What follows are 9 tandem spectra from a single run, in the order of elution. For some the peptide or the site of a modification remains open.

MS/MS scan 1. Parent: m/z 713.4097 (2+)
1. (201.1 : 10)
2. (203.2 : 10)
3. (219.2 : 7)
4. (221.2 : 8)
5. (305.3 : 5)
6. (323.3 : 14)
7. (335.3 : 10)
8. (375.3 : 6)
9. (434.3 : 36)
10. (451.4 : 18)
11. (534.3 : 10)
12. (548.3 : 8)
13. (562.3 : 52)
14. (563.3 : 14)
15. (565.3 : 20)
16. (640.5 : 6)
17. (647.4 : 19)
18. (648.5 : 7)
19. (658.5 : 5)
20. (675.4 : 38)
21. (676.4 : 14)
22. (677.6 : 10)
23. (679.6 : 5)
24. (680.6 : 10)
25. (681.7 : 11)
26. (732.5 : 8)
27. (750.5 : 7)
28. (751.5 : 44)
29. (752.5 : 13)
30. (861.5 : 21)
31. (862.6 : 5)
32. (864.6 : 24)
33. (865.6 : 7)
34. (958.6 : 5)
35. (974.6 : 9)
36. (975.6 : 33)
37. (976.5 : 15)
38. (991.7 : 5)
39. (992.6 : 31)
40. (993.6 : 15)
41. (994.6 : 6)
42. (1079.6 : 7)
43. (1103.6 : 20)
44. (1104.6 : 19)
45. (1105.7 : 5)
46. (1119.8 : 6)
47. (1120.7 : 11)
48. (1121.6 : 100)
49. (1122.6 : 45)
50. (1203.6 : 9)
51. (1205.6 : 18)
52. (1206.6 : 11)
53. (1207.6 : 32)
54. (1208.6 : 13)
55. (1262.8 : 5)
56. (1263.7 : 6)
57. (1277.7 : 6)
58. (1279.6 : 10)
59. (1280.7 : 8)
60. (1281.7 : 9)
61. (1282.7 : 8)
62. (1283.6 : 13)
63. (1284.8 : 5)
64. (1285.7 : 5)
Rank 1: (itraq8)-EQIGENK(itraq8) (confidence 90%)
Elemental formula: C47[13C]14H104N16[15N]2O20
Error: -2.5 ppm
Bonds covered: 6 of 6
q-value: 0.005
Order not fixed by the main ion series: none
Explained peaks: {"434.3": "b1", "451.4": "y1", "534.3": "a2", "548.3": "y2-NH3", "562.3": "b2", "563.3": "b2 isotope", "565.3": "y2", "647.4": "a3", "658.5": "b3-NH3", "675.4": "b3", "732.5": "b4", "751.5": "y4", "752.5": "y4 isotope", "861.5": "b5", "862.6": "b5 isotope", "864.6": "y5", "865.6": "y5 isotope", "958.6": "b6-NH3", "974.6": "y6-H2O", "975.6": "b6", "976.5": "b6 isotope", "992.6": "y6", "993.6": "y6 isotope"}

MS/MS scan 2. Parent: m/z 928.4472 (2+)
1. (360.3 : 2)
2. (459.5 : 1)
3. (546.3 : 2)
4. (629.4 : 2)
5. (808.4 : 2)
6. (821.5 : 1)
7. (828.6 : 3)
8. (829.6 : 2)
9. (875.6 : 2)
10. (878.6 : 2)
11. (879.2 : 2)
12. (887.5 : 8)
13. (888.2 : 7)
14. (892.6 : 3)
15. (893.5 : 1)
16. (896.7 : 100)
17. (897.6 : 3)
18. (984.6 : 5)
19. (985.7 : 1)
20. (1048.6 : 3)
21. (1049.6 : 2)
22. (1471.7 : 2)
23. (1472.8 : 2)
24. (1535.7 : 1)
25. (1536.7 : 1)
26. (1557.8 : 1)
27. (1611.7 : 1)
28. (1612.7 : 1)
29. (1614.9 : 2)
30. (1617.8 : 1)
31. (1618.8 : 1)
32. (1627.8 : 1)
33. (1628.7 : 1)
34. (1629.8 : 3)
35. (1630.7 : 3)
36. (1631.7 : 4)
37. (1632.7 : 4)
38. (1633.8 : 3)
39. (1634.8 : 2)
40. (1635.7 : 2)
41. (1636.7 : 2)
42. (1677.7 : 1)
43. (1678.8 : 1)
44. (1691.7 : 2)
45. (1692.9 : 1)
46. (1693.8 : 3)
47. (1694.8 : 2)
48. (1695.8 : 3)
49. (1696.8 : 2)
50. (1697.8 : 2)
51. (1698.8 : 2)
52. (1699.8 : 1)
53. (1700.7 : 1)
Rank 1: (ac)-LGQEAPAYGGC(cam)AMGK(itraq8) (confidence 45%); or (itraq8)-GPAEESSSWRDSSR with an M+1 precursor (confidence 25%)
More than one peptide fits the precursor and some of the fragments.
Explained peaks, assuming the first: {"984.6": "y7", "985.7": "y7 isotope"}

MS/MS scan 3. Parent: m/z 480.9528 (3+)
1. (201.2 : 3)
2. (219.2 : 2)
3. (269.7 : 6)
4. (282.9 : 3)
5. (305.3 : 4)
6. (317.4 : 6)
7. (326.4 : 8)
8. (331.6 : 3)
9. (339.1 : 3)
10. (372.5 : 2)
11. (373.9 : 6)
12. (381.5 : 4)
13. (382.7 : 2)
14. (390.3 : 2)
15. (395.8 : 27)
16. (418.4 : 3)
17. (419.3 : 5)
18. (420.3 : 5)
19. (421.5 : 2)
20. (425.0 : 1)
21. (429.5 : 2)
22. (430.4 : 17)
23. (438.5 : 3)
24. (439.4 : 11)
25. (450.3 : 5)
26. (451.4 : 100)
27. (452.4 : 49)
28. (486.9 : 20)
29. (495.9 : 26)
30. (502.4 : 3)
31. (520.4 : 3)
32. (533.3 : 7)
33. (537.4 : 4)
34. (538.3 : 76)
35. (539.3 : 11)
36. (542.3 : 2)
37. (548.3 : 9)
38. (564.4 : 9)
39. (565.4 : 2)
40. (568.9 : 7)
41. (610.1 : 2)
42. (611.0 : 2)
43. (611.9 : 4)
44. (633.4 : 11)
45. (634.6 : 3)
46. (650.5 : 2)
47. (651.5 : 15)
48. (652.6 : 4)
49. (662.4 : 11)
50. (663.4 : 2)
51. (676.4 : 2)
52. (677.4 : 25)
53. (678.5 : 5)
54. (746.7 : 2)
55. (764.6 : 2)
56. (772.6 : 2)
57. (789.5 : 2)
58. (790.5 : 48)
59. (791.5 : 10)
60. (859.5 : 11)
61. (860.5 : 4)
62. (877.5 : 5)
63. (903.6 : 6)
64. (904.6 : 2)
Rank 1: (itraq8)-DIEQSIK(itraq8) (confidence 90%)
Elemental formula: C49[13C]14H109N15[15N]2O20
Error: -5.5 ppm
Bonds covered: 6 of 6
Order not fixed by the main ion series: none
Explained peaks: {"326.4": "y3 2+", "395.8": "b4 2+", "420.3": "b1", "430.4": "b5-H2O 2+", "439.4": "b5 2+", "451.4": "y1", "486.9": "b6-H2O 2+", "495.9": "b6 2+", "533.3": "b2", "564.4": "y2", "565.4": "y2 isotope", "633.4": "y3-H2O", "634.6": "y3-H2O isotope", "651.5": "y3", "652.6": "y3 isotope", "662.4": "b3", "663.4": "b3 isotope", "790.5": "b4", "791.5": "b4 isotope", "859.5": "b5-H2O", "877.5": "b5"}

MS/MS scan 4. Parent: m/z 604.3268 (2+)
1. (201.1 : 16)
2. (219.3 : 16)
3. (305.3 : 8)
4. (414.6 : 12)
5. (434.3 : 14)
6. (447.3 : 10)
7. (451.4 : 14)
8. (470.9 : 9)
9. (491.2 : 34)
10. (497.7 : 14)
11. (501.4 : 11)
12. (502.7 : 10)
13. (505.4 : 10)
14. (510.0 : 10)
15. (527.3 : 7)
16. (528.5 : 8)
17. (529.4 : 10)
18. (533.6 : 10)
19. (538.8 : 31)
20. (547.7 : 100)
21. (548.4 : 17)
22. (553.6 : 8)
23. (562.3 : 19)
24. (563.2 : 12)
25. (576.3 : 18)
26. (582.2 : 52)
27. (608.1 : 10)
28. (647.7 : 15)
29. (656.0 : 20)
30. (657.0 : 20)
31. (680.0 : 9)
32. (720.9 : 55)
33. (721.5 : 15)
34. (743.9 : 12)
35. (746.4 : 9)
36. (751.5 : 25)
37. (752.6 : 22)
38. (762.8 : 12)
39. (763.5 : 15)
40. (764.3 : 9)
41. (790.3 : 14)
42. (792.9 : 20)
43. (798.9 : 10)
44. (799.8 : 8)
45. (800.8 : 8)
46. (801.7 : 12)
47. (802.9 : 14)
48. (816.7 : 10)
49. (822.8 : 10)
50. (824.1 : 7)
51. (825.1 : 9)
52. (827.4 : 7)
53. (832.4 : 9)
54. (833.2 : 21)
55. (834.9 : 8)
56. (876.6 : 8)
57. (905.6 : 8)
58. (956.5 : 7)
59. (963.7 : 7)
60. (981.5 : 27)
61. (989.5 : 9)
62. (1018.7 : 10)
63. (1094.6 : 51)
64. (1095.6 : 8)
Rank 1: no confident match

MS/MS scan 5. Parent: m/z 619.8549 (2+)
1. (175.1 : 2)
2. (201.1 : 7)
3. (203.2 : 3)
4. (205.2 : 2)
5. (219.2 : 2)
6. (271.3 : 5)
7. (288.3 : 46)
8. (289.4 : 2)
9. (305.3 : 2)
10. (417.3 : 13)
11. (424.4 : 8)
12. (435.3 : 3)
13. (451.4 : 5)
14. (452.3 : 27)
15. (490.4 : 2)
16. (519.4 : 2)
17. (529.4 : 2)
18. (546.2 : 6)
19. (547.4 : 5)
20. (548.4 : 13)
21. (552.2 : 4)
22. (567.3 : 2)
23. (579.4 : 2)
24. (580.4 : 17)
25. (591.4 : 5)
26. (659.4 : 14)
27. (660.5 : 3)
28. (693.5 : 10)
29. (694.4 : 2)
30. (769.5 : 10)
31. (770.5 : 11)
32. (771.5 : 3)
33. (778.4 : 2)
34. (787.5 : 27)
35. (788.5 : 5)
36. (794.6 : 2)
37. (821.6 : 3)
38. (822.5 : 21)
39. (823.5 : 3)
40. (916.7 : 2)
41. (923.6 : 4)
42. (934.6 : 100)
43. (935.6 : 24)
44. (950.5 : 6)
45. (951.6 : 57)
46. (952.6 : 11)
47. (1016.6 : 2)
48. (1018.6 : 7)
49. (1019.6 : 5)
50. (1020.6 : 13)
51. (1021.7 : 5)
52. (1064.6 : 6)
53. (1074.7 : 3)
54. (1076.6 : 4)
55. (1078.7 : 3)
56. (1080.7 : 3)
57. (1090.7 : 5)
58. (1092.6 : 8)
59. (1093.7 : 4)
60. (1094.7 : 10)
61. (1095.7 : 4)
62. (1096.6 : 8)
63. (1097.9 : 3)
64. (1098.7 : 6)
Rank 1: (itraq8)-FQLEELR (confidence 90%)
Elemental formula: C49[13C]7H91N14[15N]O16
Error: -1.7 ppm
Bonds covered: 6 of 6
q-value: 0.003
Order not fixed by the main ion series: none
Explained peaks: {"175.1": "y1", "271.3": "y2-NH3", "288.3": "y2", "417.3": "y3", "424.4": "a1", "452.3": "b1", "529.4": "y4-NH3", "580.4": "b2", "659.4": "y5", "660.5": "y5 isotope", "693.5": "b3", "694.4": "b3 isotope", "769.5": "y6-H2O", "770.5": "y6-NH3", "771.5": "y6-NH3 isotope", "787.5": "y6", "788.5": "y6 isotope", "822.5": "b4", "823.5": "b4 isotope", "923.6": "a5", "934.6": "b5-NH3", "935.6": "b5-NH3 isotope", "951.6": "b5", "952.6": "b5 isotope", "1064.6": "b6"}

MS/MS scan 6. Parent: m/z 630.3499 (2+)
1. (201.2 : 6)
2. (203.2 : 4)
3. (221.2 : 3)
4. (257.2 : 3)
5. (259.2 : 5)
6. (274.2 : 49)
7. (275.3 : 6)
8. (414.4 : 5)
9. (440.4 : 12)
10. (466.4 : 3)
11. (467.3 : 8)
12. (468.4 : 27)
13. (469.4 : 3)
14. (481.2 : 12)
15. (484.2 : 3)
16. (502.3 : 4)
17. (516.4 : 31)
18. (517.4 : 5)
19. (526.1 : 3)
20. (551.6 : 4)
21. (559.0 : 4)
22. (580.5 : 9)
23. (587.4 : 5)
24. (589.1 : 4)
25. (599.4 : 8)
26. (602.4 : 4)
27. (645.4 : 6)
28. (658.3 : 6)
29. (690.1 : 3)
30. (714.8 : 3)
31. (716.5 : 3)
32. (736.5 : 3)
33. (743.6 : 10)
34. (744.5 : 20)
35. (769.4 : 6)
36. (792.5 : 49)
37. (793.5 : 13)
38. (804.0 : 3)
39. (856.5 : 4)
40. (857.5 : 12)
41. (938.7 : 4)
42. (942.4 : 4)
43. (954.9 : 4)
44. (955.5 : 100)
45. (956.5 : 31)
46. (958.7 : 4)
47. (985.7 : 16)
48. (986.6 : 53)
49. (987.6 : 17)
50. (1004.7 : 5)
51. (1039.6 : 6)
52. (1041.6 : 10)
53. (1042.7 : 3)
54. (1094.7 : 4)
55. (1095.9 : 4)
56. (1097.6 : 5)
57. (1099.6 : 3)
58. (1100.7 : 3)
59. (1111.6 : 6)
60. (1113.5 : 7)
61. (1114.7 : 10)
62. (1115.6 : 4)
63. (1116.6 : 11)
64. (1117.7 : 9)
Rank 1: (itraq8)-YFELEVR (confidence 65%)
Explained peaks: {"257.2": "y2-NH3", "274.2": "y2", "440.4": "a1", "468.4": "b1", "469.4": "b1 isotope", "516.4": "y4", "517.4": "y4 isotope", "587.4": "a2", "645.4": "y5", "716.5": "a3", "744.5": "b3", "792.5": "y6", "793.5": "y6 isotope", "857.5": "b4", "986.6": "b5", "987.6": "b5 isotope"}

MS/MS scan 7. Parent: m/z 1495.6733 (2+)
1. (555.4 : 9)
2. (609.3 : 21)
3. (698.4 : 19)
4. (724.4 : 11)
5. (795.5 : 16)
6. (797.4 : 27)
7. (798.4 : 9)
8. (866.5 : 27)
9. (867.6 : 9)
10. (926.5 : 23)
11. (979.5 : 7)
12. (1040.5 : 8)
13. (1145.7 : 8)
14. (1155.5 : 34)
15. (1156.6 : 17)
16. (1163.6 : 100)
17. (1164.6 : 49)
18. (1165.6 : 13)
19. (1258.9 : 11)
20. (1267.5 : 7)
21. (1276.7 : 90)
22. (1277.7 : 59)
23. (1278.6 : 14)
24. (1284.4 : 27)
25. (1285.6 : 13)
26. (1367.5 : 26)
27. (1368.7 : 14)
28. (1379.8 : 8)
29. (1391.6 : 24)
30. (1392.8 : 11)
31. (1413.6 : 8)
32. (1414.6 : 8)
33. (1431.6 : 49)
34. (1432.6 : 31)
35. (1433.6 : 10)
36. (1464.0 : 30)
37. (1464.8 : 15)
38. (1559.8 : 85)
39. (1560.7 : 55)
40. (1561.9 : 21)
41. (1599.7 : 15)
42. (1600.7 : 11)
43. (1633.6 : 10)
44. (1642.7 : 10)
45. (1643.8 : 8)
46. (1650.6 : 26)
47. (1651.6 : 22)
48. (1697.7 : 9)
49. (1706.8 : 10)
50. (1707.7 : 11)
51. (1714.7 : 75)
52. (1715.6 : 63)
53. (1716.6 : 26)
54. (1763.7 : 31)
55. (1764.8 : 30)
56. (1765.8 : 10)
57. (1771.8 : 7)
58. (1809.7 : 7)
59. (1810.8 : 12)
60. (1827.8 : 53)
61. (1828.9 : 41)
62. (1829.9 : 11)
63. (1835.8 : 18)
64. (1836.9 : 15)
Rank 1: no confident match

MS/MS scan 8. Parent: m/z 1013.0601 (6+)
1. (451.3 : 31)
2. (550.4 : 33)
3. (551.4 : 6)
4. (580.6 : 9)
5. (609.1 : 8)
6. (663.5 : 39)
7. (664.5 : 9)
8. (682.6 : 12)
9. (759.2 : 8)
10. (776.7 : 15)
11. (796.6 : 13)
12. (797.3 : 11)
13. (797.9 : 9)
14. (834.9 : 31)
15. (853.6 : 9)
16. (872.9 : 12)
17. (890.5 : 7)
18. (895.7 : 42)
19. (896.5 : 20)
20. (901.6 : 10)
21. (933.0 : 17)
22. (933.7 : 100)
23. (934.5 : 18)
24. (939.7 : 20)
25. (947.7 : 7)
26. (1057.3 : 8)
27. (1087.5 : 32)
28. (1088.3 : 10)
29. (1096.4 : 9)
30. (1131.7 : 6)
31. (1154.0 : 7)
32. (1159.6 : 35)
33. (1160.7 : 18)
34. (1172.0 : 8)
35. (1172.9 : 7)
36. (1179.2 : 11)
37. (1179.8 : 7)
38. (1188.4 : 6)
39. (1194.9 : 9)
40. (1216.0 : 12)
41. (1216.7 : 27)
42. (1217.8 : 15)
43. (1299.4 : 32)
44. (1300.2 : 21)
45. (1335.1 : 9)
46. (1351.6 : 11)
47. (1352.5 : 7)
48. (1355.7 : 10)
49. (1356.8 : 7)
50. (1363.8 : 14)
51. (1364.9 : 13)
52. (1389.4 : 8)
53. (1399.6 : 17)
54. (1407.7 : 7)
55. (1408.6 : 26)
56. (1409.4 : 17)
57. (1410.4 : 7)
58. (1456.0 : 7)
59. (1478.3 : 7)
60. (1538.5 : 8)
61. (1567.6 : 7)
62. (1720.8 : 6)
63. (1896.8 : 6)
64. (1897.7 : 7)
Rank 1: unidentified

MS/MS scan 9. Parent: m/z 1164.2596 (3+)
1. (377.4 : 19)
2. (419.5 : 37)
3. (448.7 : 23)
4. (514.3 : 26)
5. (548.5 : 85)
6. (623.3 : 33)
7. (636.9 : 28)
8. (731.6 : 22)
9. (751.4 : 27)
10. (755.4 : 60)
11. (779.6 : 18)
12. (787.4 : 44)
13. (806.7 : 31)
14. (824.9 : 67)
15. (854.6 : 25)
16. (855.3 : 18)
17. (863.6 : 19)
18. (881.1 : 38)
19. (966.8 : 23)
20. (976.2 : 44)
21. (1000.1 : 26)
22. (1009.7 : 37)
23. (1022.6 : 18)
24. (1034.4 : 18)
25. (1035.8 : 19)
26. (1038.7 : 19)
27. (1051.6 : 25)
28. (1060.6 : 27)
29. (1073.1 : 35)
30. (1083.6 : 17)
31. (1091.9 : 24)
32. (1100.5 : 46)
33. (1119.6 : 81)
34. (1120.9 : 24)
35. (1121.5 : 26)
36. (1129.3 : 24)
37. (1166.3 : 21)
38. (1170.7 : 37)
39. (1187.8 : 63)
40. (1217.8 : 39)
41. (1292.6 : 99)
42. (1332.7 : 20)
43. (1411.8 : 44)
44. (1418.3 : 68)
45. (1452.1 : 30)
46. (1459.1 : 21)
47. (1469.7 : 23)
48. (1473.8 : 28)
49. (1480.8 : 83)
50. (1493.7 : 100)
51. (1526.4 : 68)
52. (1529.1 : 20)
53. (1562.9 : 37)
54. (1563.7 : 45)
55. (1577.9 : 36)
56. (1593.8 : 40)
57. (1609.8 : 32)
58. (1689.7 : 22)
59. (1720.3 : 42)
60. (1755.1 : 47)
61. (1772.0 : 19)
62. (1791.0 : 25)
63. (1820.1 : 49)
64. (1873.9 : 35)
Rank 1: no peptide assigned

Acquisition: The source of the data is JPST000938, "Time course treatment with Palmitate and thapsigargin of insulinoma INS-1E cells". Source species: Rattus rattus. The sample was digested using trypsin. Run on LTQ Orbitrap Velos, fragmented with CID. Fragment tolerance: 0.5 m/z.